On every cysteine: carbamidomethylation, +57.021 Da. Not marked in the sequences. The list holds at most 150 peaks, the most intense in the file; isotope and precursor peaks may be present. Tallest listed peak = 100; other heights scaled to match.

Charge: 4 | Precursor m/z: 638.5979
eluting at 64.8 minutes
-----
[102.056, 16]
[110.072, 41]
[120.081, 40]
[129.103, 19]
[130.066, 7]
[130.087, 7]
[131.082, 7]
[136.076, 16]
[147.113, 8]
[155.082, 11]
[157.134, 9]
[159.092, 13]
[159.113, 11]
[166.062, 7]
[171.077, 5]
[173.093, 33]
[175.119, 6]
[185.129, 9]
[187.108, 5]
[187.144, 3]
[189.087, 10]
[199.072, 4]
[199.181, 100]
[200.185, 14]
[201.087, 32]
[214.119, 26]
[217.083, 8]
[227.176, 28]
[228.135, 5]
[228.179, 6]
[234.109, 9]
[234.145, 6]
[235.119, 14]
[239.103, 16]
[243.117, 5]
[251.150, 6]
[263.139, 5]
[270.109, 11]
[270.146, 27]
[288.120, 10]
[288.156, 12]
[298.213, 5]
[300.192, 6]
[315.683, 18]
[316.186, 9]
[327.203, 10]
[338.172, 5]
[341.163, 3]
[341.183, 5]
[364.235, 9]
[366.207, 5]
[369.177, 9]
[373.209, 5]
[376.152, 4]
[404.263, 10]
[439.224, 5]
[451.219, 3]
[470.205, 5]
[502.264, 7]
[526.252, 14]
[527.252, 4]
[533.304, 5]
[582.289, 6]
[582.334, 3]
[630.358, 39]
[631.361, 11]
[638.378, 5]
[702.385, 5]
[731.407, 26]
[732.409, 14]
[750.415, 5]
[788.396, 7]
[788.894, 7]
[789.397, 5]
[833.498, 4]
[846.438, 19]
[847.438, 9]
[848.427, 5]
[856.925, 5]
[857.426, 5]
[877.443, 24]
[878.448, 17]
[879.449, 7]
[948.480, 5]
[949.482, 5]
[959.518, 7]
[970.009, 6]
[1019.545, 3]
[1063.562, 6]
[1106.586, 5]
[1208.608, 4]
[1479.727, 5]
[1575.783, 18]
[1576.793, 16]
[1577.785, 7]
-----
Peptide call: LIAESVIIHPGWEFLDTPETRK
Conf.: 0.99
Modified residues: none
Calculated mass: 2550.3482 Da
Mass error: +5.6 ppm
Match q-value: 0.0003
Protein match: Complement C1s subcomponent (C1S, A0A9L0SXE9)
Species: Equus caballus
Observed mass: 2550.362 Da
Fragment matches: 199.181 a2, 110.072 imm. H, 120.081 imm. F, 630.358 y5, 173.093 AE-CO internal, 201.087 AE internal, 227.176 b2, 731.407 y6, 846.438 y7, 129.103 y1-H2O, 1575.783 y13, 315.683 y5^2, 102.056 imm. E, 1576.793 y13 M+1, 200.185 a2 M+1, 235.119 HP internal, 732.409 y6 M+1, 159.092 imm. W, 159.113 SV-CO internal, 270.109 AES-H2O internal, 631.361 y5 M+1, 155.082 PG internal, 404.263 y3, 189.087 ES-CO internal, 288.120 AES internal, 185.129 IA internal, 316.186 y5^2 M+1, 847.438 y7 M+1, 157.134 IA-CO internal, 364.235 IIH internal, 217.083 ES internal, 147.113 y1, 959.518 y8, 130.087 y1-NH3, 1577.785 y13 M+2, 788.894 y13^2 M+1, 788.396 y13^2, 251.150 IH internal, 970.009 y16^2, 300.192 SVI internal, 228.179 b2 M+1, 789.397 y13^2 M+2, 366.207 y6^2, 857.426 y14^2 M+1, 1106.586 y9, 533.304 y4, 470.205 PGWE internal, 187.108 SV internal, 298.213 b3, 856.925 y14^2, 199.072 ES-H2O internal, 1019.545 y17^2, 341.163 PGW internal

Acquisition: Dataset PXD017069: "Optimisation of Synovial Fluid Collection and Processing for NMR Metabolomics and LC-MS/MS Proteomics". The biological material was derived from Equus caballus. Conditions of this sample: material: synovial fluid; digestion: Lys-C then trypsin. The digest was prepared with trypsin. The instrument used was Q Exactive.